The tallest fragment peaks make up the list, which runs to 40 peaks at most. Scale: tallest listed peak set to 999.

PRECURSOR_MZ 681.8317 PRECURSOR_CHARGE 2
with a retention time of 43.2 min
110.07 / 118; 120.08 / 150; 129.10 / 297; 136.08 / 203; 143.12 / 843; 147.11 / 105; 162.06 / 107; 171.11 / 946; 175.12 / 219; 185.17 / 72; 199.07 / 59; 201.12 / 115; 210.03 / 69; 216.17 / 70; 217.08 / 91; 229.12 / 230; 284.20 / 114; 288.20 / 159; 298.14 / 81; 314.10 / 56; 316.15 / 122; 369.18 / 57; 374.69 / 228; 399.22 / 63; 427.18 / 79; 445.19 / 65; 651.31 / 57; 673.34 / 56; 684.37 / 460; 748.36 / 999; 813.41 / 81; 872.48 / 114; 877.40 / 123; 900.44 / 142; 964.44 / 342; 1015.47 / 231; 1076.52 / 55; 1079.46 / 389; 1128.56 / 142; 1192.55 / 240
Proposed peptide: AVLDSEPSM(+15.99)EIR
Certainty: very high
Formula: C56H95N15O22S
Calculated monoisotopic mass: 1361.6497 Da
Precursor mass error: -0.6 ppm
Share of listed intensity explained: 80%
Cleavages seen: 8 of 11
Species: Ectocarpus siliculosus
Peak annotations: {"y1": 175.12, "y2": 288.20, "y5": 651.31, "y6": 748.36, "y6(2+)": 374.69, "y7": 877.40, "y8": 964.44, "y9": 1079.46, "y10": 1192.55, "b2": 171.11, "b3": 284.20, "b4": 399.22, "y6-64": 684.37, "y7-64": 813.41, "y8-64": 900.44, "y9-64": 1015.47, "y10-64": 1128.56, "a2": 143.12, "int(SE-18)": 199.07, "int(LD-28)": 201.12, "int(SE)": 217.08, "int(LD)": 229.12, "int(LDS-18)": 298.14, "int(LDS)": 316.15, "int(LDSE)": 445.19}

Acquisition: Source species: Ectocarpus siliculosus. Experimental condition: strain: Ec32; material: histones from isolated nuclei; extract: acid-extracted histones, SDS-PAGE gel band, protease digest. Digestion was done with trypsin. Instrument: Q Exactive HF-X, HCD.